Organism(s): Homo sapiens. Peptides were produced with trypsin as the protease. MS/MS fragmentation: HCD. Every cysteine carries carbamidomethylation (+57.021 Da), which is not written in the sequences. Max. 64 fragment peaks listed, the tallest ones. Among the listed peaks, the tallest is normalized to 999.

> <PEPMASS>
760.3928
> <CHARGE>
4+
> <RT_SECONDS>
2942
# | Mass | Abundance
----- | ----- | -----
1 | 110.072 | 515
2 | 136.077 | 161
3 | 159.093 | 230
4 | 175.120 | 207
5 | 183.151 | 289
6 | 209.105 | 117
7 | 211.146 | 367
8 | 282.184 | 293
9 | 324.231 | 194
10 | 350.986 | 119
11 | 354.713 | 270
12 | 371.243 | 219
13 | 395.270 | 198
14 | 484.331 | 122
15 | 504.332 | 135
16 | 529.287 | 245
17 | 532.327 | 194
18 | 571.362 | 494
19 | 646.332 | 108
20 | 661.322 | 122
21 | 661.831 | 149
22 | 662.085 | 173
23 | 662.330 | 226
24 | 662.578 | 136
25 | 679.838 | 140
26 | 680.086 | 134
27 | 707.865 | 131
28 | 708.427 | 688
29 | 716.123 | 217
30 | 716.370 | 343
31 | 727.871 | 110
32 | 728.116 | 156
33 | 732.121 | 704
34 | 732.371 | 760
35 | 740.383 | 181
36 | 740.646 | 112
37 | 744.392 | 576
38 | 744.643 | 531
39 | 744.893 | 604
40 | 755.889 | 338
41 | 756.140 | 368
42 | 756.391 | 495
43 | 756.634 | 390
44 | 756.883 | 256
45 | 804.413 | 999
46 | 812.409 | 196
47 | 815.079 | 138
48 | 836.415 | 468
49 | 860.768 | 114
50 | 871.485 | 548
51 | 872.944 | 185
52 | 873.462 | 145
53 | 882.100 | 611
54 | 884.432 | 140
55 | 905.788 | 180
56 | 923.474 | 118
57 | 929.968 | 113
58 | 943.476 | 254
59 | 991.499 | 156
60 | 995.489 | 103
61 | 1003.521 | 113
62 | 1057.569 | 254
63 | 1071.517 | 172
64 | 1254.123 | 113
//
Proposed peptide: LPLAHGSLLM[+15.9949]MNHPTNTHWYHSLPVR (highly likely, 85%); LPLAHGSLLMM[+15.9949]NHPTNTHWYHSLPVR (less likely, 15%)
The fragments leave the site open.
Mods: oxidation on M10
Calculated mass: 3037.5167 Da
Precursor mass error: +8.3 ppm
Matched intensity: 78%
Protein: DNA oxidative demethylase ALKBH2 (ALKBH2, Q6NS38)
Residues: 216-241
Fragment annotation for the leading candidate: {"imm(H)": 110.072, "imm(Y)": 136.077, "imm(W)": 159.093, "y1": 175.120, "a2": 183.151, "int. AH": 209.105, "b2": 211.146, "int. PLA": 282.184, "b3": 324.231, "y6(2+)": 354.713, "y3": 371.243, "b4": 395.270, "y4": 484.331, "a5": 504.332, "y8(2+)": 529.287, "b5": 532.327, "y5": 571.362, "b13-NH3(2+)": 707.865, "y6": 708.427, "b13(2+)": 716.370, "y25(4+)": 732.121, "y25(4+) 13C": 732.371, "p-CH4SO(4+)": 744.392, "p-CH4SO(4+) 13C": 744.643, "p-CH4SO(4+) 13C2": 744.893, "y12(2+)": 755.889, "p-NH3(4+)": 756.140, "b14-NH3(2+)": 756.391, "y13(2+)": 804.413, "y21(3+)": 836.415, "y7": 871.485, "y14(2+)": 872.944, "y22(3+)": 882.100, "y23(3+)": 905.788, "y15(2+)": 929.968, "y24(3+)": 943.476, "b18(2+)": 991.499, "y16(2+)": 995.489, "y8": 1057.569, "y21(2+)": 1254.123}